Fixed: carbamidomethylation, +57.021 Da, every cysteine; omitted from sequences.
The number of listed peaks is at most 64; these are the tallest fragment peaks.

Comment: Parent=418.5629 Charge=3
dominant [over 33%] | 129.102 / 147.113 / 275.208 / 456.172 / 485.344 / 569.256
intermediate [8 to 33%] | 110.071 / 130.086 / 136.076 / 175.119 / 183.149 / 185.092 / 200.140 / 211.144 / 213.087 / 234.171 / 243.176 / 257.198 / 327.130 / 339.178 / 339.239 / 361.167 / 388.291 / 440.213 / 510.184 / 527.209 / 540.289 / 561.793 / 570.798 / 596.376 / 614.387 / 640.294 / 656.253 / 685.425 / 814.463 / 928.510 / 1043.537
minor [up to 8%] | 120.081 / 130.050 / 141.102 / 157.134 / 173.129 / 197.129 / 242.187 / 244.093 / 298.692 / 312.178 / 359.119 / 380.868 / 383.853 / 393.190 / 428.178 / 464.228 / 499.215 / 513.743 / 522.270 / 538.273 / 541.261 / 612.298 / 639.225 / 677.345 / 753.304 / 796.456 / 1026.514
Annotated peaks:
147.113: y1 +K
275.208: y2 +K
388.291: y3 +I
485.344: y4 +P
243.176: y4 2+
614.387: y5 +E
685.425: y6 +A
814.463: y7 +E
928.510: y8 +N
1043.537: y9 +D
522.270: y9 2+
570.798: y10 2+ +P
380.868: y10 3+
211.144: b2 +IP
440.213: b4 +DN
569.256: b5 +E
640.294: b6 +A
129.102: y1-H2O
130.086: y1-NH3
257.198: y2-H2O
596.376: y5-H2O
298.692: y5-H2O 2+
796.456: y7-H2O
1026.514: y9-NH3
561.793: y10-H2O 2+
183.149: a2
541.261: a5
612.298: a6
185.092: int PD-CO
213.087: int PD
242.187: int IK
244.093: int NE
327.130: int PDN
339.239: int PIK
359.119: int DNE
456.172: int PDNE
527.209: int PDNEA
656.253: int PDNEAE
ID: IPDNEAEPIKK - 99%
PTMs: none
Elemental formula: C55H92N14O19
Backbone bonds with an ion: 10 of 10
Order taken from the database: none

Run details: Digestion was done with trypsin. Spectra from Orbitrap Exploris 480, fragmentation method HCD.